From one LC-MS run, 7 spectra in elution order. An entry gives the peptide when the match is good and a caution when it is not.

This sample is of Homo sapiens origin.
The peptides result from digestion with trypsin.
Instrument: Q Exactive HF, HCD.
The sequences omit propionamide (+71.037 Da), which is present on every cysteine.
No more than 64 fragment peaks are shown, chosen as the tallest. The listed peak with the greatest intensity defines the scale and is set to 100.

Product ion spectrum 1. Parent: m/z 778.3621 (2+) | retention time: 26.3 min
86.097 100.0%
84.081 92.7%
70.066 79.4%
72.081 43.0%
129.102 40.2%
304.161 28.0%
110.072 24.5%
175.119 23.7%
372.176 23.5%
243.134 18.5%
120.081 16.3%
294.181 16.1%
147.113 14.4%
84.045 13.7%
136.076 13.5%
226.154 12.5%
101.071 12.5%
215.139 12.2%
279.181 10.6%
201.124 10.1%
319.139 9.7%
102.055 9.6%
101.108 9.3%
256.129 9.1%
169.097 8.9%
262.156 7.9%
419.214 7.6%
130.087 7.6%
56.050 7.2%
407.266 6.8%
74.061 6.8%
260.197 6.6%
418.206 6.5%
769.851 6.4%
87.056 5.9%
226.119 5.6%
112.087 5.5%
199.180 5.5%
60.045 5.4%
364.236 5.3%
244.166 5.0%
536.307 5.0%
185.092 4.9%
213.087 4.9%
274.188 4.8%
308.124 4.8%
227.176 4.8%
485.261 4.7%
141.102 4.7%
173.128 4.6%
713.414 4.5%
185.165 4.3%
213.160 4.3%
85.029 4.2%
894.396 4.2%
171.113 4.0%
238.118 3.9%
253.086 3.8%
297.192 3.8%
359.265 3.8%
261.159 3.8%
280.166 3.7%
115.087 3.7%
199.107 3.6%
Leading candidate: KPASFMTSICDER
Confidence: 90%
Monoisotopic mass: 1554.7170 Da
Intensity explained: 52%
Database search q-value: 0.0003
Species: Homo sapiens
Explained peaks:
| m/z | ion |
|---|---|
| 86.097 | imm. L/I |
| 84.081 | imm. K-NH3 |
| 70.066 | imm. P |
| 304.161 | y2 |
| 175.119 | y1 |
| 120.081 | imm. F |
| 84.045 | imm. E-H2O |
| 226.154 | b2 |
| 279.181 | b3-H2O |
| 102.055 | imm. E |
| 101.108 | a1 |
| 256.129 | internal PAS |
| 74.061 | imm. T |
| 769.851 | p-NH3++ |
| 112.087 | imm. R-NH3 |
| 60.045 | imm. S |
| 894.396 | y7 |
| 238.118 | internal PAS-H2O |
| 297.192 | b3 |
| 280.166 | b3-NH3 |

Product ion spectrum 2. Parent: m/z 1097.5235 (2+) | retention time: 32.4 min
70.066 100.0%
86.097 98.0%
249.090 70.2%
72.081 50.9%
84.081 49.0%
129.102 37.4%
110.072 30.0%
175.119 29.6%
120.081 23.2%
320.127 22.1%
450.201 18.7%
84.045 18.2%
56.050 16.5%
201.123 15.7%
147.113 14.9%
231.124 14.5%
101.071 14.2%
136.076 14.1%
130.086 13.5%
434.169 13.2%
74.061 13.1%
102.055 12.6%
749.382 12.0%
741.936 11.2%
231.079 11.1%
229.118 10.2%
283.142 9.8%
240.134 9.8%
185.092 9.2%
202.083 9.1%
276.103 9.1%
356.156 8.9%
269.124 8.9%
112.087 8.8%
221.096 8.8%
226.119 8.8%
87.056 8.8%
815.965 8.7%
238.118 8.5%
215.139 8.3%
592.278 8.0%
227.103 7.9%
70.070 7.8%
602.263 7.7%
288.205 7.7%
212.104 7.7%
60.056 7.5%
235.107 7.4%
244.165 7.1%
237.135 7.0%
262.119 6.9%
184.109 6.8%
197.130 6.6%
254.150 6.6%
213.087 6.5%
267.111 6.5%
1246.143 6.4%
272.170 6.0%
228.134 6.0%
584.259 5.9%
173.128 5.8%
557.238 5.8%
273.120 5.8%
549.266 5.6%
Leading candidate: M(ox)TANSVLEPGNSEVSLVCEK
Confidence: 90%
Monoisotopic mass: 2193.0293 Da
Intensity explained: 65%
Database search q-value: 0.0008
Species: Homo sapiens
Explained peaks:
| m/z | ion |
|---|---|
| 70.066 | imm. P |
| 86.097 | imm. L/I |
| 249.090 | b2 |
| 72.081 | imm. V |
| 84.081 | imm. K-NH3 |
| 129.102 | y1-H2O |
| 320.127 | b3 |
| 450.201 | y3 |
| 84.045 | imm. E-H2O |
| 201.123 | internal SL |
| 147.113 | y1 |
| 130.086 | y1-NH3 |
| 434.169 | b4 |
| 74.061 | imm. T |
| 102.055 | imm. E |
| 749.382 | y6 |
| 231.079 | b2-H2O |
| 229.118 | internal EV |
| 185.092 | b2-CH4SO |
| 202.083 | internal NS |
| 356.156 | internal PGNS |
| 269.124 | internal PGN |
| 221.096 | a2 |
| 87.056 | imm. N |
| 227.103 | internal EP |
| 602.263 | b6-H2O |
| 173.128 | internal SL-CO |
| 273.120 | internal ANS |
| 549.266 | y4 |

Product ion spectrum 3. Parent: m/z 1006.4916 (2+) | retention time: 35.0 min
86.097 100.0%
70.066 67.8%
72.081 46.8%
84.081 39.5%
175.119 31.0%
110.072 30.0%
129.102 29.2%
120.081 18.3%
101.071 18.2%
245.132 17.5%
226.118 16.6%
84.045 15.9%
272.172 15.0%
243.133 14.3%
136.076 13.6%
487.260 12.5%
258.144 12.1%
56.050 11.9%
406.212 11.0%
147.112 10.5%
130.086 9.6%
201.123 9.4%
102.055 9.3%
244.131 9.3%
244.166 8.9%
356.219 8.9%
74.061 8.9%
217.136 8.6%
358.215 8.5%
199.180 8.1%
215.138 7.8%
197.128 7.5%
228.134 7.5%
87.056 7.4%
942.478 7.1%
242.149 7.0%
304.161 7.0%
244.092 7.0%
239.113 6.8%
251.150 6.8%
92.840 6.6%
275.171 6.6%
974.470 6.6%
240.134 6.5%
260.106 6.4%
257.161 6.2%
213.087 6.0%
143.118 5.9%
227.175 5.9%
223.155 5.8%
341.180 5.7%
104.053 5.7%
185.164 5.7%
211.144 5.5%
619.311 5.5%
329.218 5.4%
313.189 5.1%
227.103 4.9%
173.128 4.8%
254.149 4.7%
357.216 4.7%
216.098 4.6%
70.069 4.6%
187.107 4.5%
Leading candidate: VSGLM(ox)M(ox)ANHTSISSLFER
Confidence: 90%
Monoisotopic mass: 2010.9503 Da
Intensity explained: 41%
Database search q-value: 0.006
Species: Homo sapiens
Explained peaks:
| m/z | ion |
|---|---|
| 86.097 | imm. L/I |
| 72.081 | imm. V |
| 175.119 | y1 |
| 110.072 | imm. H |
| 120.081 | imm. F |
| 226.118 | b3-H2O |
| 84.045 | imm. E-H2O |
| 258.144 | internal SGL |
| 102.055 | imm. E |
| 244.131 | b3 |
| 74.061 | imm. T |
| 87.056 | imm. N |
| 304.161 | y2 |
| 240.134 | internal SGL-H2O |
| 104.053 | imm. M |
| 329.218 | a4 |
| 357.216 | b4 |
| 187.107 | b2 |

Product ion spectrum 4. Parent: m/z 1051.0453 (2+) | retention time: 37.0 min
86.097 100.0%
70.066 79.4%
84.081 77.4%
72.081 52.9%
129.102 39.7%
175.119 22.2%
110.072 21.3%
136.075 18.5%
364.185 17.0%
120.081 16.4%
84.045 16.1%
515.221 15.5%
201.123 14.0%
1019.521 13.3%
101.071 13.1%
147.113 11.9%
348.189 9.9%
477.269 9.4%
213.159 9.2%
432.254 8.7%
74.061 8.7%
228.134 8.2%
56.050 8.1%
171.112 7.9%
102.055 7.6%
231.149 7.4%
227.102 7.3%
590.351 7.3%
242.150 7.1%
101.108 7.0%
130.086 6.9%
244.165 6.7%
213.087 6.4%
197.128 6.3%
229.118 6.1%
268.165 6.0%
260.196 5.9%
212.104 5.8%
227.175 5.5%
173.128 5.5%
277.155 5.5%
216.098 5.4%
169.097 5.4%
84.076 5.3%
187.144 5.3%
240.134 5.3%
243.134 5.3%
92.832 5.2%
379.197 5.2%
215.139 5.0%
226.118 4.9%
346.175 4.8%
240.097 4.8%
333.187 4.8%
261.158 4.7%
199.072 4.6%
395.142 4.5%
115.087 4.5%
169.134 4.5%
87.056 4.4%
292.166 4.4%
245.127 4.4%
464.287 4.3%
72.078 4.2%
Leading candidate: KYSIFTEKDEILSDVASR
Confidence: 90%
Monoisotopic mass: 2100.0739 Da
Intensity explained: 47%
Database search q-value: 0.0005
Species: Homo sapiens
Explained peaks:
| m/z | ion |
|---|---|
| 86.097 | imm. L/I |
| 84.081 | imm. K-NH3 |
| 72.081 | imm. V |
| 175.119 | y1 |
| 136.075 | imm. Y |
| 364.185 | internal YSI |
| 120.081 | imm. F |
| 84.045 | imm. E-H2O |
| 348.189 | internal SIF |
| 432.254 | y4 |
| 74.061 | imm. T |
| 102.055 | imm. E |
| 101.108 | a1 |
| 379.197 | b3 |
| 346.175 | internal YSI-H2O |
| 333.187 | y3 |
| 292.166 | b2 |
| 245.127 | y2-NH3 |

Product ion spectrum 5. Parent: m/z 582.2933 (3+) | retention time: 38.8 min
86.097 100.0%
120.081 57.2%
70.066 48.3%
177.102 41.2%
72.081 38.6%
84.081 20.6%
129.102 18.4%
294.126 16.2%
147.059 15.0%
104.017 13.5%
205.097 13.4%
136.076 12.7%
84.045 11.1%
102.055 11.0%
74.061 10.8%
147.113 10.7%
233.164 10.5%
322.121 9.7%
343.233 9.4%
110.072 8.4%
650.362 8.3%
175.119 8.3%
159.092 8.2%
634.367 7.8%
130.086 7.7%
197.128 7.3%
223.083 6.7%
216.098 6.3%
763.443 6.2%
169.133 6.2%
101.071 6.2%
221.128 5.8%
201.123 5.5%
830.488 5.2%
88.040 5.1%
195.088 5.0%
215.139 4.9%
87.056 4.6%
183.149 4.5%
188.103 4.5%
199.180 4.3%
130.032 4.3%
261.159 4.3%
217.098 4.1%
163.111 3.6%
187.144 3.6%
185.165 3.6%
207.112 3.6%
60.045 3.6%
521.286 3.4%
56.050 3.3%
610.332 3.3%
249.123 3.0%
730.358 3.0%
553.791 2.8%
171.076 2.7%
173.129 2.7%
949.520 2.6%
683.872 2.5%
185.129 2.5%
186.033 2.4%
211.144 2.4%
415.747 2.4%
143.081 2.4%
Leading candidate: GFCFITFKEEEPVK
Confidence: 99%
Monoisotopic mass: 1743.8542 Da
Intensity explained: 71%
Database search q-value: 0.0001
Species: Homo sapiens
Explained peaks:
| m/z | ion |
|---|---|
| 86.097 | imm. L/I |
| 120.081 | imm. F |
| 70.066 | imm. P |
| 177.102 | a2 |
| 72.081 | imm. V |
| 84.081 | imm. K-NH3 |
| 129.102 | y1-H2O |
| 294.126 | internal FC-CO |
| 205.097 | b2 |
| 84.045 | imm. E-H2O |
| 102.055 | imm. E |
| 74.061 | y1++ |
| 147.113 | y1 |
| 233.164 | internal FI-CO |
| 322.121 | internal FC |
| 343.233 | y3 |
| 130.086 | y1-NH3 |
| 197.128 | internal PV |
| 169.133 | internal PV-CO |
| 221.128 | internal TF-CO |
| 215.139 | internal IT |
| 261.159 | internal FI |
| 187.144 | internal IT-CO |
| 610.332 | y10++ |
| 249.123 | internal TF |
| 730.358 | y6 |
| 553.791 | y9++ |
| 683.872 | y11++ |

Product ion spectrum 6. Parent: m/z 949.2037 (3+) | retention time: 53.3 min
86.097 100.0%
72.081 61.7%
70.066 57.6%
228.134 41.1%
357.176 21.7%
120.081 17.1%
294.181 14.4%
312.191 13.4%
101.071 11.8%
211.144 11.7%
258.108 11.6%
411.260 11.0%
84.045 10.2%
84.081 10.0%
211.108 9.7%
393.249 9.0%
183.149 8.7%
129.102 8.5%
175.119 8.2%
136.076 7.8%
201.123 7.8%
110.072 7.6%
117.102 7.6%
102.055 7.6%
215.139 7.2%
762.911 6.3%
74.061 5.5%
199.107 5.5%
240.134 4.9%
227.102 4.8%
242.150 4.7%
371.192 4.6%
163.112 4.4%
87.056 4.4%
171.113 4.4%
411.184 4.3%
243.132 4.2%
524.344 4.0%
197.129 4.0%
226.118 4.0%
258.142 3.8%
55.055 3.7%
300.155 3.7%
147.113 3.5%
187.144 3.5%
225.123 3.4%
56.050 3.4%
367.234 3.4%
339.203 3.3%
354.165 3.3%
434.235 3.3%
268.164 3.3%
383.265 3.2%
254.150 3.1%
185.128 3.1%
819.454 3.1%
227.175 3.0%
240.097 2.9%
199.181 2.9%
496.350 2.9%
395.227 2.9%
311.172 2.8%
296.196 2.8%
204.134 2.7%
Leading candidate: VQELGLSAPLTVLPTITCGHTIEILR
Confidence: 60%
Explained peaks:
| m/z | ion |
|---|---|
| 86.097 | imm. L/I |
| 72.081 | imm. V |
| 70.066 | imm. P |
| 228.134 | b2 |
| 357.176 | b3 |
| 294.181 | internal PLT-H2O |
| 312.191 | internal PLT |
| 101.071 | imm. Q |
| 211.144 | internal PL |
| 258.108 | internal QE |
| 411.260 | internal PLTV |
| 84.045 | imm. E-H2O |
| 211.108 | b2-NH3 |
| 183.149 | internal PL-CO |
| 175.119 | y1 |
| 201.123 | internal LS |
| 110.072 | imm. H |
| 102.055 | imm. E |
| 215.139 | internal LT |
| 762.911 | y13++ |
| 74.061 | imm. T |
| 199.107 | internal PT |
| 240.134 | internal GLS-H2O |
| 371.192 | internal QEL |
| 171.113 | internal LG |
| 243.132 | internal EL |
| 524.344 | internal PLTVL |
| 197.129 | internal LT-H2O |
| 258.142 | internal GLS |
| 300.155 | internal ELG |
| 187.144 | internal LT-CO |
| 225.123 | internal EL-H2O |
| 819.454 | y14++ |
| 227.175 | internal IL |
| 240.097 | internal QE-H2O |
| 199.181 | internal IL-CO |

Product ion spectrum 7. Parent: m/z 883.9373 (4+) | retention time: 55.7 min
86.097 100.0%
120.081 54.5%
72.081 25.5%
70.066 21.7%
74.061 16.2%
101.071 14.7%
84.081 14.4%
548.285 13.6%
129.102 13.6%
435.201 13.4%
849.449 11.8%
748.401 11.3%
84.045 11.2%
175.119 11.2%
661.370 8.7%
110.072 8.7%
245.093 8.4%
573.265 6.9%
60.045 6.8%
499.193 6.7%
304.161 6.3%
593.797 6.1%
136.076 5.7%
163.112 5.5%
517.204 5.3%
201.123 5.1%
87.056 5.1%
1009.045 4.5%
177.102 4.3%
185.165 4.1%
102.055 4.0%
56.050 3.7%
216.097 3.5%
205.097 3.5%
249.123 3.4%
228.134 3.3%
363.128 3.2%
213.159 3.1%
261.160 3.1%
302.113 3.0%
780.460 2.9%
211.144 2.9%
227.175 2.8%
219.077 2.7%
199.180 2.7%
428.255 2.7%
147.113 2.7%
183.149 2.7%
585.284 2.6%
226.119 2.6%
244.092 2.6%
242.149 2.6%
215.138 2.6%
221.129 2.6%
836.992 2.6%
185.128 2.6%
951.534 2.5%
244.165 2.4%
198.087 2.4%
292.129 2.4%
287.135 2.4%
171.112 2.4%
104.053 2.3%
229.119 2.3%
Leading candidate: KLADQCTGLQGFLVFHSFGGGTGSGFTSLLMER
Confidence: 90%
Monoisotopic mass: 3531.7279 Da
Intensity explained: 76%
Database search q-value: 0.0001
Explained peaks:
| m/z | ion |
|---|---|
| 86.097 | imm. L/I |
| 120.081 | imm. F |
| 72.081 | imm. V |
| 74.061 | imm. T |
| 101.071 | imm. Q |
| 84.081 | imm. K-NH3 |
| 548.285 | y4 |
| 435.201 | y3 |
| 849.449 | y7 |
| 748.401 | y6 |
| 84.045 | imm. E-H2O |
| 175.119 | y1 |
| 661.370 | y5 |
| 110.072 | imm. H |
| 60.045 | imm. S |
| 304.161 | y2 |
| 593.797 | b11++ |
| 201.123 | internal SL |
| 177.102 | internal GF-CO |
| 185.165 | internal LV-CO |
| 102.055 | imm. E |
| 216.097 | internal GGT |
| 205.097 | internal GF |
| 249.123 | internal FT |
| 213.159 | internal LV |
| 261.160 | internal FL |
| 227.175 | internal LL |
| 199.180 | internal LL-CO |
| 585.284 | b11-NH3++ |
| 244.092 | internal DQ |
| 242.149 | internal LQ |
| 221.129 | internal FT-CO |
| 185.128 | internal LA |
| 198.087 | internal GGT-H2O |
| 292.129 | internal SFG |
| 287.135 | y2-NH3 |
| 171.112 | internal GL |
| 104.053 | imm. M |